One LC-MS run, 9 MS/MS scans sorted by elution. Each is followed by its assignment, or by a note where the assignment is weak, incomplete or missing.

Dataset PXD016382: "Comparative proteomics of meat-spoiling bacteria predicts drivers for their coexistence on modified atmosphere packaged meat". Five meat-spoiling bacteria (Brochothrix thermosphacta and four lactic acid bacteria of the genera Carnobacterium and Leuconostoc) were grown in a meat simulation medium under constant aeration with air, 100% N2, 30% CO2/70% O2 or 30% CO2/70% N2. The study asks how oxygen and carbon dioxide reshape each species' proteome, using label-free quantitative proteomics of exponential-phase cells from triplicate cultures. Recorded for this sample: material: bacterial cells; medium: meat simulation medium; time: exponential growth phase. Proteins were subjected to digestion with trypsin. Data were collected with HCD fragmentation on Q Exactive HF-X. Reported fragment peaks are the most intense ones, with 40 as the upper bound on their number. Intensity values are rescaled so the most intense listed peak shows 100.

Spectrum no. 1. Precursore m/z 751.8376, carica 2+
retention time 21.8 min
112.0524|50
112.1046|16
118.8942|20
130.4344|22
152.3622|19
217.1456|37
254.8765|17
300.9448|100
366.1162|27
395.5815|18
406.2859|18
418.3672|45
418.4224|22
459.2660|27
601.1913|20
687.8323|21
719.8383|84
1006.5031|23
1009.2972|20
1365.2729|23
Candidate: SMM[+15.9949]MSM[+15.9949]GQKPSQK
P(correct): 40%
Next best: SM[+15.9949]MMSM[+15.9949]GQKPSQK, probability 15%
Too few site-determining ions to place the modification firmly.
Ions assigned (first sequence):
ion	m/z
y9	1006.5031
b3	366.1162

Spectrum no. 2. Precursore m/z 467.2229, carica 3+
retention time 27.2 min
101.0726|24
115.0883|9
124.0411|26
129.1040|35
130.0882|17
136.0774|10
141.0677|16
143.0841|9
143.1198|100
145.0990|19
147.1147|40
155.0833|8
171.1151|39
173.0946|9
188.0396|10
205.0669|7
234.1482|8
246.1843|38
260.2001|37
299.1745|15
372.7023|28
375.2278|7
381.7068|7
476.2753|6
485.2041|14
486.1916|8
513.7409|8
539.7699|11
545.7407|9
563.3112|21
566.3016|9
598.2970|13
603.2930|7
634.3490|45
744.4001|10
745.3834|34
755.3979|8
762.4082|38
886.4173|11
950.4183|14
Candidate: GM[+15.9949]AM[+15.9949]EYRPADVK
P(correct): 90%
Ions assigned:
ion	m/z
y1	147.1147
y2	246.1843
y10²⁺	598.2970
b2	205.0669
y1-H2O	129.1040
y1-NH3	130.0882
b2-CH4SO	141.0677
Y immonium	136.0774

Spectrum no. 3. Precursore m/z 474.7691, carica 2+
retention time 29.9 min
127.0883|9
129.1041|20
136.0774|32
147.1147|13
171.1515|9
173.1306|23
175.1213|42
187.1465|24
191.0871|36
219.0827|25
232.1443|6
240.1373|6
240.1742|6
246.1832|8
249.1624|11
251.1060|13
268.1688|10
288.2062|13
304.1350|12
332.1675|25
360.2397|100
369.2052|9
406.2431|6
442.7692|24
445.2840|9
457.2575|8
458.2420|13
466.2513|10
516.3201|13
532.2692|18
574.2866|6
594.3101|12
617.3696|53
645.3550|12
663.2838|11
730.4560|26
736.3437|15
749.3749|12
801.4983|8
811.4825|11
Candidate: M[+15.9949]AITAAQVK
P(correct): 99%
Ions assigned:
ion	m/z
y1	147.1147
y2	246.1832
y4	445.2840
y5	516.3201
y6	617.3696
y7	730.4560
y8	801.4983
b2	219.0827
b3	332.1675
y1-H2O	129.1041
b3-CH4SO	268.1688
a2	191.0871
prec-CH4SO²⁺	442.7692
prec-NH3²⁺	466.2513

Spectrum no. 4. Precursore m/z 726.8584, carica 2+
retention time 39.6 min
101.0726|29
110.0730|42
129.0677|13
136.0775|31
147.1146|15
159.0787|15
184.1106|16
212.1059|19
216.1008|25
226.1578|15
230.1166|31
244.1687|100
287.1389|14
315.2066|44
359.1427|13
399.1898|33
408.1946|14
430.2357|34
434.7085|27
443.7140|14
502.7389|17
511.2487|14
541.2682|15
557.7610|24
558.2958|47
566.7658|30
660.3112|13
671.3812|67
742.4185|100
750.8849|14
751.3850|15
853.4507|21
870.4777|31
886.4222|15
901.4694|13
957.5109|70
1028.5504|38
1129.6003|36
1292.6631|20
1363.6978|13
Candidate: HYANINPEFYGK
P(correct): 60%
Ions assigned:
ion	m/z
y1	147.1146
y9²⁺	541.2682
H immonium	110.0730
Y immonium	136.0775

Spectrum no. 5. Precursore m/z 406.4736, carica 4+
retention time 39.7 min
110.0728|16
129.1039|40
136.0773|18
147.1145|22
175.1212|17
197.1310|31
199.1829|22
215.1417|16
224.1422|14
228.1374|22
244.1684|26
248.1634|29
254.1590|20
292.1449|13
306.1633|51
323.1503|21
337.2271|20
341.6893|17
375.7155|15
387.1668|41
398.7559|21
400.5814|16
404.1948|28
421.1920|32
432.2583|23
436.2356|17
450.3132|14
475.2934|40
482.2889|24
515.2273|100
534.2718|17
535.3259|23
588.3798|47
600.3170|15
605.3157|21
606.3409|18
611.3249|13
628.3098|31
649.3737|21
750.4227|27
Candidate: KLLENDDLAEAVHR
P(correct): 90%
Ions assigned:
ion	m/z
y1	175.1212
y4	482.2889
y6²⁺	341.6893
H immonium	110.0728
Likely also present: RDDQIINLTK (3+), giving y1 147.1145, y2 248.1634, b3 387.1668, y4 475.2934, b4 515.2273, y5 588.3798, b5 628.3098

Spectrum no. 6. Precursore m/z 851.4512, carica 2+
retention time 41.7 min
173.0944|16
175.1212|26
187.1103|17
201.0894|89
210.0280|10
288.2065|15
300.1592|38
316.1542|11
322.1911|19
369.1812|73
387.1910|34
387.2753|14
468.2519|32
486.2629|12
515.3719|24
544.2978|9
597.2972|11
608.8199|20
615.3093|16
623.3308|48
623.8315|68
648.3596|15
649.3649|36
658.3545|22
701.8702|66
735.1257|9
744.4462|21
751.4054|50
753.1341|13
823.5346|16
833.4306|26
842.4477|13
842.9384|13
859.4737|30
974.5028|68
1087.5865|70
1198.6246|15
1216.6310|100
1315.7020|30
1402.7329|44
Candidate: AEVSVELDDNDKVIR
P(correct): 99%
Ions assigned:
ion	m/z
y1	175.1212
y2	288.2065
y3	387.2753
y4	515.3719
y6	744.4462
y7	859.4737
y8	974.5028
y9	1087.5865
y9²⁺	544.2978
y10	1216.6310
y10²⁺	608.8199
y11	1315.7020
y11²⁺	658.3545
y12	1402.7329
y12²⁺	701.8702
y13²⁺	751.4054
b2	201.0894
b3	300.1592
b4	387.1910
b5	486.2629
b6	615.3093
y10-H2O	1198.6246
b4-H2O	369.1812
b5-H2O	468.2519
b6-H2O	597.2972
a2	173.0944
prec-H2O²⁺	842.4477
prec-NH3²⁺	842.9384
internal VS	187.1103
internal EVS	316.1542

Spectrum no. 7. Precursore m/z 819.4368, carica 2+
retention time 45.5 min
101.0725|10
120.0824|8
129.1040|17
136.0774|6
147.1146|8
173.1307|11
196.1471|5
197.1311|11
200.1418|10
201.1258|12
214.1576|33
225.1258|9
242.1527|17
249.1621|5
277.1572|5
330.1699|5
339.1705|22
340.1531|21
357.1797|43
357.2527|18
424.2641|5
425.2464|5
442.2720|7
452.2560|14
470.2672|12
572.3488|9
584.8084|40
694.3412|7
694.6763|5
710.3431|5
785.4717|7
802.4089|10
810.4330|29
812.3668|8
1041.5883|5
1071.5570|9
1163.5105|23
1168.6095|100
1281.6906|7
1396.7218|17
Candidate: QIDLPGNDNVSGAPLK
P(correct): 90%
Ions assigned:
ion	m/z
y1	147.1146
y3	357.2527
y6	572.3488
y11	1071.5570
y12	1168.6095
y12²⁺	584.8084
y13	1281.6906
y14	1396.7218
b2	242.1527
b3	357.1797
b4	470.2672
y1-H2O	129.1040
b2-NH3	225.1258
b3-H2O	339.1705
b3-NH3	340.1531
b4-H2O	452.2560
a1	101.0725
a2	214.1576
a4	442.2720
prec-H2O²⁺	810.4330

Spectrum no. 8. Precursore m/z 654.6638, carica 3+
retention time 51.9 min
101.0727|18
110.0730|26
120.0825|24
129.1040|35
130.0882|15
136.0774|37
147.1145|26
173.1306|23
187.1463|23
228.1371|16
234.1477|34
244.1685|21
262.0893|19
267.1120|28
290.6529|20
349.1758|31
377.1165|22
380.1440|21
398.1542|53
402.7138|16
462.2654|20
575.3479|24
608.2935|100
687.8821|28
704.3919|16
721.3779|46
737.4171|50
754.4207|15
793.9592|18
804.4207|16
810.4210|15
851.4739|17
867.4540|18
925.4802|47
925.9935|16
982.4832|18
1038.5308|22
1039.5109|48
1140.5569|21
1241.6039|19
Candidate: HEMPIITTGDYELLDSK
P(correct): 99%
Ions assigned:
ion	m/z
y1	147.1145
y2	234.1477
y3	349.1758
y4	462.2654
y5	575.3479
y6	704.3919
y7	867.4540
y8	982.4832
y9	1039.5109
y10	1140.5569
y11	1241.6039
b2	267.1120
b3	398.1542
b5	608.2935
b6	721.3779
y1-H2O	129.1040
y1-NH3	130.0882
b3-H2O	380.1440
b7-H2O	804.4207
b7-H2O²⁺	402.7138
H immonium	110.0730
Y immonium	136.0774

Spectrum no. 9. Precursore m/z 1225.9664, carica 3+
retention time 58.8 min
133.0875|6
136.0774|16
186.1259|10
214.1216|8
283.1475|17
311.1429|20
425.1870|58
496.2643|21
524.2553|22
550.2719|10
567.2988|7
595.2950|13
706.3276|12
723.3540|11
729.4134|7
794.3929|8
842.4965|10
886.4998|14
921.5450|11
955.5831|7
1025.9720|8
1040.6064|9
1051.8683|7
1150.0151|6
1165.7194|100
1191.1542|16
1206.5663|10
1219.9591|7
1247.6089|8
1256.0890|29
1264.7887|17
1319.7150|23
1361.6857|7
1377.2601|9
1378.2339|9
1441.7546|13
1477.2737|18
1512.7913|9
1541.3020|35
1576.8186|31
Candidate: YFNVAGAAEDGSIGEDHTPETHLVPIILQAGLGQR
P(correct): 99%
Ions assigned:
ion	m/z
y7	729.4134
y8	842.4965
y9	955.5831
y11	1165.7194
y12	1264.7887
y17²⁺	921.5450
y19²⁺	1040.6064
y22²⁺	1191.1542
y25²⁺	1319.7150
y27²⁺	1441.7546
y28²⁺	1477.2737
y29²⁺	1512.7913
y30²⁺	1541.3020
y31²⁺	1576.8186
b2	311.1429
b3	425.1870
b4	524.2553
b5	595.2950
b7	723.3540
b8	794.3929
b22²⁺	1150.0151
b23²⁺	1206.5663
b24²⁺	1256.0890
b7-NH3	706.3276
a2	283.1475
a4	496.2643
a5	567.2988
prec-H2O³⁺	1219.9591
internal NV-CO	186.1259
internal NV	214.1216
Y immonium	136.0774